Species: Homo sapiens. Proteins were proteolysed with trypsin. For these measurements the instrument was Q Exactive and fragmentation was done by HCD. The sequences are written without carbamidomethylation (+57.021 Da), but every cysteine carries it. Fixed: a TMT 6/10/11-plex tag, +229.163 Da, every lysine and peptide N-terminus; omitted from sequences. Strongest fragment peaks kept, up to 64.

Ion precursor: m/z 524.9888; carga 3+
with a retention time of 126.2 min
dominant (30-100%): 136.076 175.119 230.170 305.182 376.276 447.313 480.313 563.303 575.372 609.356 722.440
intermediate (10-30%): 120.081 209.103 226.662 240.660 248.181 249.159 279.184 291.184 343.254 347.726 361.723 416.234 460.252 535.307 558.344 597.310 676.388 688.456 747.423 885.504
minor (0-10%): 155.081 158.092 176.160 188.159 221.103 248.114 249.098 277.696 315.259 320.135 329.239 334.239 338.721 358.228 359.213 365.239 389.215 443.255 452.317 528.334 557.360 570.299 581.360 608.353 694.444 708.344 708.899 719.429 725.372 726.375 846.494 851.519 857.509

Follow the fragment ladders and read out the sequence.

The precursor m/z of 524.9888 at charge 3+ translates to a neutral mass of 1571.945 Da.

With water plus a proton (19.018) as the starting point, the y ladder from the C-terminus reads:
y1 376.276: +357.258 = K(+229.16)
y2 447.313: +71.037 = A
y3 575.372: +128.059 = Q
y4 688.456: +113.084 = L/I
y5 851.519: +163.063 = Y
Last y ion to MH+: 721.43 = a gap, not read here

For the b series, read from the N-terminus and start from a proton (1.007):
b1 343.254: +342.247 = L/I with the terminal +229.16
b2 480.313: +137.059 = H
b3 609.356: +129.043 = E
b4 722.440: +113.084 = L/I
b5 885.504: +163.064 = Y

The peptide that matches is LHEIYIQAK, with a calculated mass of 1571.944 Da. Caveat: nothing in these steps tells L from I.

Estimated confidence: 99%
Annotated peaks: 136.076 Y immonium | 230.170 whole tag | 240.660 b2++ | 305.182 b3++ | 315.259 a1 | 343.254 b1 | 361.723 b4++ | 376.276 y1 | 443.255 b5++ | 447.313 y2 | 452.317 a2 | 480.313 b2 | 557.360 y3-H2O | 558.344 y3-NH3 | 575.372 y3 | 581.360 a3 | 609.356 b3 | 688.456 y4 | 694.444 a4 | 722.440 b4 | 851.519 y5 | 857.509 a5 | 885.504 b5
Probably mixed in: EGFLAVQHAVDR (3+, m/z 524.29): 175.119 y1 | 389.215 y3 | 416.234 b2 | 460.252 y4 | 563.303 b3 | 597.310 y5 | 676.388 b4 | 725.372 y6 | 747.423 b5 | 846.494 b6